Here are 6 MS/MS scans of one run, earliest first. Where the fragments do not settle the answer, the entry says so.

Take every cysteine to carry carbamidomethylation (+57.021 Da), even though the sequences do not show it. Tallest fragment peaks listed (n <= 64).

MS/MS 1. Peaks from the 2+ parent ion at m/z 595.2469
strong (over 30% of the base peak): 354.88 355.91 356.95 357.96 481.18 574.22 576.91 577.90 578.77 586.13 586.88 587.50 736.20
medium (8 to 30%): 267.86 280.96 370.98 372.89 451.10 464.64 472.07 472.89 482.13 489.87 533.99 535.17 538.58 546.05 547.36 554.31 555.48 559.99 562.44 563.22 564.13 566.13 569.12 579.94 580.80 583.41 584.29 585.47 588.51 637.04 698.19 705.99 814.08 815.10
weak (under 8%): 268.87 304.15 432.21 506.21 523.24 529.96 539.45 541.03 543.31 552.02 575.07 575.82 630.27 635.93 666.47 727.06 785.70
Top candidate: LDM(ox)SEFM(ox)ER (75%)
Peak assignments: p-H2O(2+) = 586.13; y(7)(2+) = 481.18; b(5)-H2O = 574.22; y(3) = 451.10; y(2) = 304.15; b(5)-H2O iso1 = 575.07

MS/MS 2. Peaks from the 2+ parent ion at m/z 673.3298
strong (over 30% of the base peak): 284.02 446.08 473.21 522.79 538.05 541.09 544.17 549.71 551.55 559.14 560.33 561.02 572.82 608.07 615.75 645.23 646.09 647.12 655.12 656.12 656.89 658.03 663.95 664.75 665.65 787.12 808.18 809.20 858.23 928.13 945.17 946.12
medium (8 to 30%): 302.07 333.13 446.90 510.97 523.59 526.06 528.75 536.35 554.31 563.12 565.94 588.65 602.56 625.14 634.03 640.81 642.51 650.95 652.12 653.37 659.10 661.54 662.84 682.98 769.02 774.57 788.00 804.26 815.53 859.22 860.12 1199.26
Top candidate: DSVVHYGGPTWK (98%)
Peak assignments: y(8)(2+) = 473.21; y(8) = 945.17; y(6) = 645.23; y(7) = 808.18; p-H2O(2+) = 663.95; y(11)(2+) = 615.75; b(5) = 538.05; y(9)(2+) = 522.79; y(8) iso1 = 946.12; b(3)-H2O = 284.02; b(11) = 1199.26; y(2) = 333.13; b(3) = 302.07

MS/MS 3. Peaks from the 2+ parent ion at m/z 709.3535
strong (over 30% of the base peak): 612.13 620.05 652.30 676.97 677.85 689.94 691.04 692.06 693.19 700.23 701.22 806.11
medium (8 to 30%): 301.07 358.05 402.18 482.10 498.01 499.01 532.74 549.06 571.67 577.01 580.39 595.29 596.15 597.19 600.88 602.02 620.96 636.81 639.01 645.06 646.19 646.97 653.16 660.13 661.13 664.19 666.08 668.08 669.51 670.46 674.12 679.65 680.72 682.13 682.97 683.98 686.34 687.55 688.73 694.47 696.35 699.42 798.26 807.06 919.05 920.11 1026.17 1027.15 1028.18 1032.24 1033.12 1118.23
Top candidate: ASNILLDADM(ox)NPK (50%)
Peak assignments: p-H2O(2+) = 700.23; y(7) = 806.11; y(6) = 691.04; y(5) = 620.05; b(6) = 612.13; b(5) = 499.01; y(8) = 919.05; y(7) iso1 = 807.06; y(9) = 1032.24; b(8) = 798.26; y(3) = 358.05; y(5)-H2O = 602.02; y(9) iso1 = 1033.12; b(5)-NH3 = 482.10; y(8) iso1 = 920.11; y(5) iso1 = 620.96

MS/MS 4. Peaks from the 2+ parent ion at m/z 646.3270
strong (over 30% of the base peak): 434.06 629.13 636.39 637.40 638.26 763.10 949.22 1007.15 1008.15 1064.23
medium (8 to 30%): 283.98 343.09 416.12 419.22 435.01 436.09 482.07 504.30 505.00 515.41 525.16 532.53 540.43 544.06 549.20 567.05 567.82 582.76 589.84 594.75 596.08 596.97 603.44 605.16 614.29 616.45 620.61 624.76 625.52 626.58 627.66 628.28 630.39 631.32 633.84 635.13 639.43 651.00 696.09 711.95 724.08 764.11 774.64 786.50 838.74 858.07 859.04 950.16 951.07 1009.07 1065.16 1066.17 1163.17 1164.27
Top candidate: KVDWLTDQMR (70%)
Peak assignments: p-H2O(2+) = 637.40; y(3) = 434.06; y(8) = 1064.23; y(7) = 949.22; y(6) = 763.10; b(7) = 858.07; y(7) iso1 = 950.16; y(8) iso1 = 1065.16; b(7) iso1 = 859.04; y(4) = 549.20; y(6) iso1 = 764.11; y(9) = 1163.17; y(8)(2+) = 532.53; y(9) iso1 = 1164.27; b(3) = 343.09

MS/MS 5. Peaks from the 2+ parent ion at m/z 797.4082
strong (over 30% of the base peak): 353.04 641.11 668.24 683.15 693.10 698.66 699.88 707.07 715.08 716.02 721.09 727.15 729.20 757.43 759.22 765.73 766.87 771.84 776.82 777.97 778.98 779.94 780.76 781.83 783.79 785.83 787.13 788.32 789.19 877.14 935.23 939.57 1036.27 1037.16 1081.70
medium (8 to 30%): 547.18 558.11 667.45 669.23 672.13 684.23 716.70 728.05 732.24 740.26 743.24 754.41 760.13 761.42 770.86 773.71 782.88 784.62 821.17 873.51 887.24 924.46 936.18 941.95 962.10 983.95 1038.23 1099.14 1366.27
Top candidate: VESELTDICSSILK (30%)
Peak assignments: p-H2O(2+) = 788.32; y(9) = 1036.27; y(6) = 707.07; y(8) = 935.23; y(12)(2+) = 683.15; y(9) iso1 = 1037.16; b(6)-H2O = 641.11; y(8) iso1 = 936.18; b(5) = 558.11; y(5) = 547.18; b(8) = 887.24

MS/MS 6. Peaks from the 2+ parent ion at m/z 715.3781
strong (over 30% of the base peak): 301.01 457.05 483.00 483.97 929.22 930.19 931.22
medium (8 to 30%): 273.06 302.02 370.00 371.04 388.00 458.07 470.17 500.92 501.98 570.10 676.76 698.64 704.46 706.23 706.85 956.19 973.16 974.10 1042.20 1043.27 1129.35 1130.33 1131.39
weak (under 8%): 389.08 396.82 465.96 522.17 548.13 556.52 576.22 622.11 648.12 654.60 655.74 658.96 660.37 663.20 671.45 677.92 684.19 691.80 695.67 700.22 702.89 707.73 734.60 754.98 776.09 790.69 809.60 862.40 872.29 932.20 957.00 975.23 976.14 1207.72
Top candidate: NWSLPDFLPNVK (55%)
Peak assignments: y(8) = 929.22; b(4)-H2O = 483.00; b(2) = 301.01; y(4) = 457.05; y(10) = 1129.35; b(3)-H2O = 370.00; p-H2O(2+) = 706.23; y(5) = 570.10; a(2) = 273.06; b(8)-NH3 = 956.19; b(8) = 973.16; b(4) = 500.92; b(3) = 388.00; y(9) = 1042.20; y(6)-NH3 = 700.22; b(8)-NH3 iso1 = 957.00

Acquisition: Proteolysis: trypsin. The method of fragmentation was CID. Fragments were measured at unit resolution, so match them within 0.5 m/z.